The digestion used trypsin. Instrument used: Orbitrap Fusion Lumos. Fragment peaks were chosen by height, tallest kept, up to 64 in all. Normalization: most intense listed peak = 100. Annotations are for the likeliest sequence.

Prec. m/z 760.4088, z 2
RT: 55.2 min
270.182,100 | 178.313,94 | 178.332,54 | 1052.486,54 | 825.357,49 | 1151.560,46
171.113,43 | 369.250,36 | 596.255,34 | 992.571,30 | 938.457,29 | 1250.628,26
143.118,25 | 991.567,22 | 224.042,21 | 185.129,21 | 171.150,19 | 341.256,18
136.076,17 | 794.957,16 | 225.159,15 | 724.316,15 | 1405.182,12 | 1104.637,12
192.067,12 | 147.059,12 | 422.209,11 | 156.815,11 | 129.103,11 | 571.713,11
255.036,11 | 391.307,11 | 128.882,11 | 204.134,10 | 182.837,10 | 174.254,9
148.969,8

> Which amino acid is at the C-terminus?
K, lysine.

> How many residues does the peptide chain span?
Number of residues: 14.

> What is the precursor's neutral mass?
The m/z less the proton mass (1.00728), all multiplied by 2, is 1518.803 Da.

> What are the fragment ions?
y1-H2O+ at 129.103; a2+ at 143.118; b2+ at 171.113; y2+ at 204.134; b3+ at 270.182; a4+ at 341.256; b4+ at 369.250; y4+ at 422.209; y5+ at 596.255; y6+ at 724.316; y7+ at 825.357; y8+ at 938.457; y9+ at 1052.486; y10+ at 1151.560; y11+ at 1250.628

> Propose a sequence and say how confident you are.
GIVVVNLTQC[Propionamide]MSGK
How sure: 0.90